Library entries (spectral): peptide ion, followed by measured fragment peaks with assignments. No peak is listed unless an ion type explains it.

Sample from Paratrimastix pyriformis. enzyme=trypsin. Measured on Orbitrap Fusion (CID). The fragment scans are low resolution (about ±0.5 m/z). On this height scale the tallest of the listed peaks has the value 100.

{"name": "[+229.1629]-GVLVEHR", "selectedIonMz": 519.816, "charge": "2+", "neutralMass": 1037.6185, "peak_mz": [175.2, 287.3, 294.2, 312.2, 386.3, 441.4, 499.4, 500.3, 510.9, 598.4, 653.3, 727.4, 728.6, 836.6, 864.5, 865.6], "abundance": [17, 2, 7, 78, 5, 5, 6, 2, 35, 9, 4, 100, 8, 4, 19, 1], "ion": ["y1+", "b1+", "y2-H2O+", "y2+", "b2+", "y3+", "b3+", "b3+ isotope", "precursor-H2O++", "b4+", "y5+", "b5+", "b5+ isotope", "a6+", "b6+", "b6+ isotope"]}
Assignment confidence: 99%

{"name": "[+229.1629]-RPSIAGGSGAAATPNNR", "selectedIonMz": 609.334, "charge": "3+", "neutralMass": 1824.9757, "peak_mz": [377.7, 386.3, 466.3, 478.4, 483.2, 500.2, 501.2, 506.9, 542.4, 577.9, 584.2, 601.1, 602.2, 603.4, 613.4, 654.8, 664.0, 672.3, 673.3, 683.4, 737.4, 743.3, 744.3, 769.5, 814.4, 871.5, 872.6, 958.6, 1012.5, 1072.6, 1083.6], "abundance": [4, 6, 4, 17, 8, 46, 6, 39, 89, 100, 3, 30, 5, 53, 7, 16, 40, 44, 9, 3, 4, 36, 8, 6, 9, 12, 3, 3, 4, 4, 4], "ion": ["b5++", "b1+", "b2-NH3+", "b8++", "b2+", "y4+", "y4+ isotope", "b9++", "b10++ or a3+", "b11++", "y5-NH3+", "y5+", "y5+ isotope", "precursor-H2O+++", "b12++", "b13-H2O++", "b13++", "y6+", "y6+ isotope", "b4+", "b5-NH3+", "y7+", "y7+ isotope", "b15++", "y8+", "y9+", "y9+ isotope", "y10+", "b9+", "y12+", "b10+"]}
Assignment confidence: 99%

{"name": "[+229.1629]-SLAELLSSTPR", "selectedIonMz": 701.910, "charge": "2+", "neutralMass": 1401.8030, "peak_mz": [255.2, 272.2, 289.3, 317.3, 402.4, 412.3, 430.3, 460.1, 501.3, 547.3, 602.2, 630.4, 660.3, 692.8, 743.4, 744.6, 755.6, 773.5, 856.5, 902.5, 925.7, 943.5, 973.7, 1012.7, 1030.7, 1069.6, 1086.8, 1113.7, 1131.8], "abundance": [11, 9, 6, 22, 8, 6, 21, 6, 24, 18, 5, 59, 19, 100, 46, 3, 4, 37, 39, 25, 8, 23, 45, 14, 5, 3, 28, 27, 7], "ion": ["y2-NH3+", "y2+", "a1+", "b1+", "a2+", "b2-H2O+", "b2+", "y4+", "b3+", "y5+", "a4+", "b4+", "y6+", "precursor-H2O++", "b5+", "b5+ isotope", "y7-H2O+", "y7+", "b6+", "y8+", "b7-H2O+", "b7+", "y9+", "b8-H2O+", "b8+", "y10-NH3+", "y10+", "b9-H2O+", "b9+"]}
Assignment confidence: 99%

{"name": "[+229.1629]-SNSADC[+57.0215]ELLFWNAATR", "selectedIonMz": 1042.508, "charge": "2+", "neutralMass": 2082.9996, "peak_mz": [418.3, 431.3, 490.3, 518.3, 532.2, 589.2, 686.3, 704.4, 718.3, 864.3, 865.6, 965.4, 976.5, 978.6, 993.4, 994.2, 1033.8, 1078.5, 1091.7, 1092.7, 1106.7, 1201.7, 1219.7, 1220.7, 1363.8, 1366.8, 1367.8, 1380.7, 1381.7, 1495.7, 1496.7, 1552.8, 1566.8, 1653.8, 1654.9, 1666.8, 1737.9, 1767.9, 1809.0], "abundance": [5, 4, 7, 8, 9, 12, 4, 94, 22, 7, 40, 10, 4, 28, 28, 7, 60, 4, 27, 5, 38, 4, 37, 13, 6, 34, 5, 100, 27, 21, 5, 9, 14, 11, 4, 8, 6, 8, 4], "ion": ["y4+", "b2+", "a3+", "b3+", "y5+", "b4+", "b5-H2O+", "b5+", "y6+", "b6+", "y7+", "a7+", "b7-NH3+", "y8+", "b7+", "b7+ isotope", "precursor-H2O++", "a8+", "y9+", "y9+ isotope", "b8+", "b9-H2O+", "b9+", "y10+", "y11-NH3+", "b10+", "b10+ isotope", "y11+", "y11+ isotope", "y12+", "y12+ isotope", "b11+", "y13+", "y14+", "y14+ isotope", "b12+", "b13+", "y15+", "b14+"]}
Assignment confidence: 99%

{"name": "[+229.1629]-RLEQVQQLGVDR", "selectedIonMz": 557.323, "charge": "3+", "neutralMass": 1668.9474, "peak_mz": [175.2, 272.2, 446.3, 492.5, 551.5, 612.7, 641.4, 687.3, 690.8, 748.4, 756.4, 815.5], "abundance": [14, 48, 23, 25, 37, 16, 23, 13, 14, 100, 8, 9], "ion": ["y1+", "y2-H2O+", "y4+", "b6++", "precursor-H2O+++", "b8++", "b9++", "y6+", "b10++", "b11++", "b4+", "y7+"]}
Assignment confidence: 99%

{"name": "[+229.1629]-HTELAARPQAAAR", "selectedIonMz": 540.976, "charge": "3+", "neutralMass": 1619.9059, "peak_mz": [175.2, 299.2, 307.4, 339.3, 355.9, 367.3, 388.2, 391.4, 504.9, 512.9, 535.1, 577.5, 579.4, 597.3, 598.4, 613.3, 614.5, 628.0, 688.4, 710.5, 723.8, 781.4, 823.5, 824.5], "abundance": [11, 12, 4, 3, 23, 9, 4, 8, 36, 100, 41, 3, 4, 37, 7, 54, 14, 42, 47, 18, 74, 9, 9, 4], "ion": ["y1+", "y3-H2O+ or b3++", "y6++", "a1+", "b4++", "b1+", "y4+", "b5++", "b7++", "y10++", "precursor-H2O+++", "y11++", "b3-H2O+", "b3+", "b3+ isotope", "y6+", "y6+ isotope", "y12++", "b11++", "b4+", "b12++", "b5+", "y8-NH3+", "y8-NH3+ isotope"]}
Assignment confidence: 99%